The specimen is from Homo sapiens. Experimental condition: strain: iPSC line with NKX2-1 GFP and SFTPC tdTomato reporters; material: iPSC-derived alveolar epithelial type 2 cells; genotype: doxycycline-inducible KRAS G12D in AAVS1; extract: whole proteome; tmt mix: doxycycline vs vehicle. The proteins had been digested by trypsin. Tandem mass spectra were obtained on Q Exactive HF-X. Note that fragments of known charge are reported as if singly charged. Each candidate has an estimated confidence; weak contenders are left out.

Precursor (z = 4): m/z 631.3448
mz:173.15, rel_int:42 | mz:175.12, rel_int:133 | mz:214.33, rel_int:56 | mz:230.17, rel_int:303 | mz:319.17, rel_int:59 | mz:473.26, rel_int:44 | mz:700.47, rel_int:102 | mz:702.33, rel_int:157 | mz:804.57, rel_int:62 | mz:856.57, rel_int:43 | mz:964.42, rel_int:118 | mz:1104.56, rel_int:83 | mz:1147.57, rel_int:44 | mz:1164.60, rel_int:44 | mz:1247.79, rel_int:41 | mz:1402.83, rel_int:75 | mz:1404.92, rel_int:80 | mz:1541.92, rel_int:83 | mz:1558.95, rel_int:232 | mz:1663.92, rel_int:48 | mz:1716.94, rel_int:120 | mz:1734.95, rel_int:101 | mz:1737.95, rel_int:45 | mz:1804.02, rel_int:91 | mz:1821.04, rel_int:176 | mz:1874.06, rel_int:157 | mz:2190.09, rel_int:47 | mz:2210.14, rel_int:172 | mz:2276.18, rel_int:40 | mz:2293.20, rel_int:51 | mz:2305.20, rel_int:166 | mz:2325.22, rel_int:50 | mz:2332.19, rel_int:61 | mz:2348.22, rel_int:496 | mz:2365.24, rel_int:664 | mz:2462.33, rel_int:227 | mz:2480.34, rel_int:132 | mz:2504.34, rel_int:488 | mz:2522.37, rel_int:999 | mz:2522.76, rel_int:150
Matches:
  [TMT6plex]-NENDFDEK[TMT6plex]SERPAK[TMT6plex]R	fairly high, 90%
Mods: a TMT 6/10/11-plex tag on the N-terminus, a TMT 6/10/11-plex tag on K8 and a TMT 6/10/11-plex tag on K14 | Theoretical neutral mass: 2521.3493 Da | Error: +0.3 ppm | Intensity explained: 39% | Backbone bonds with an ion: 6 of 14 | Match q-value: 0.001 | Protein's organism: Homo sapiens
Peak labels:
- y1, 175.12
- whole tag, 230.17
- b2, 473.26
- y4, 700.47
- b4, 702.33
- y5, 856.57
- b6, 964.42
- y9-NH3, 1541.92
- y9, 1558.95
- y11-NH3, 1804.02
- y11, 1821.04
- prec, 2522.37